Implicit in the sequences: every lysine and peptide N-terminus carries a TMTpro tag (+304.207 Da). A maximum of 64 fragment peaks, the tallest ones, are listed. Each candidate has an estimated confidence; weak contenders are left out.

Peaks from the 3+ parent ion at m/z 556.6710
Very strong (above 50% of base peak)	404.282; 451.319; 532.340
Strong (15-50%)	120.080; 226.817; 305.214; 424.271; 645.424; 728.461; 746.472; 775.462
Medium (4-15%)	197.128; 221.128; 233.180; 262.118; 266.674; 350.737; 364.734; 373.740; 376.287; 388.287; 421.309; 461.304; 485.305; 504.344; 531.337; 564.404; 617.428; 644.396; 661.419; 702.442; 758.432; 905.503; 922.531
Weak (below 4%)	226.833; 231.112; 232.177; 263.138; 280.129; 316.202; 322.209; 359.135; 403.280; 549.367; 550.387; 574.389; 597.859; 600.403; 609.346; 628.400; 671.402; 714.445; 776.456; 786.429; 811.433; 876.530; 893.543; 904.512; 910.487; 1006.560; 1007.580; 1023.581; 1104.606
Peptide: VQLTFNN(-17.03)LK
ID confidence: fair
Alternative assignments: VQITFNN(-17.03)LK - speculative
The I/L forms fit the peaks equally well.
Observed mass: 1666.991 Da
Interpreted peaks under the best match: 120.080 is imm. F, 262.118 is internal FN, 305.214 is cleaved tag, 359.135 is internal FNN(-17.03), 376.287 is a1, 404.282 is b1, 451.319 is y1, 504.344 is a2, 532.340 is b2, 564.404 is y2, 617.428 is a3, 628.400 is b3-NH3, 644.396 is y3-NH3, 645.424 is b3, 661.419 is y3, 728.461 is b4-H2O, 746.472 is b4, 758.432 is y4-NH3, 775.462 is y4, 893.543 is b5, 905.503 is y5-NH3, 922.531 is y5, 1006.560 is y6-NH3, 1007.580 is b6, 1023.581 is y6, 1104.606 is b7

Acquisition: Proteins were proteolysed with trypsin. Instrument | Orbitrap Fusion Lumos.